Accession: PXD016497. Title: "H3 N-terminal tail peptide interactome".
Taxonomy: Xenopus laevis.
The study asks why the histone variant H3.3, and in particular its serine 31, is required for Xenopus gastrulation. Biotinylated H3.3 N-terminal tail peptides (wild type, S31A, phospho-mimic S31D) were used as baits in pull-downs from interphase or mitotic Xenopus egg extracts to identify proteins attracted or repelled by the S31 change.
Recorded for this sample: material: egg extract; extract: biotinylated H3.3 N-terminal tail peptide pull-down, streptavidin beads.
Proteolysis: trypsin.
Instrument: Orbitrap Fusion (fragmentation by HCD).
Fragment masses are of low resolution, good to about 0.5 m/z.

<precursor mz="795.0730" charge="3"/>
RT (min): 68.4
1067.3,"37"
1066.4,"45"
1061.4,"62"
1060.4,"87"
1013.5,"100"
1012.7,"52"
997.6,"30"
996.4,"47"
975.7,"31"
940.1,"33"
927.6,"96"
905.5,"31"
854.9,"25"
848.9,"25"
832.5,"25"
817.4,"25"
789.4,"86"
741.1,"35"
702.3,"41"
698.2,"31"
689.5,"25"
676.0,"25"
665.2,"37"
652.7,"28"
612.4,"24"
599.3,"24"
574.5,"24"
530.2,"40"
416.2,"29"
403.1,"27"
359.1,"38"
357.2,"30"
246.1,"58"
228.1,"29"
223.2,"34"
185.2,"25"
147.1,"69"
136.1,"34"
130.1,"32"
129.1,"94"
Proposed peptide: SGTFHTFNDRVFASEISAGIVK
How sure: 90%
Calculated mass: 2382.1968 Da
Backbone bonds with an ion: 9 of 21
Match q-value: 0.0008
Protein: Leucine--tRNA ligase, cytoplasmic (lars1.L, Q6AX83)
Precursor neutral mass: 2382.197 Da
Stretches of unproven order: S1-F4, T6-A13, S14-E15, S17-A18
Interpreted peaks:
y17++ 927.6
y1-H2O 129.1
y1 147.1
y2 246.1
y18++ 996.4
b5 530.2
y3 359.1
b13++ 741.1
b16++ 905.5
b3-H2O 228.1
y4 416.2
b19+++ 676.0
b15++ 848.9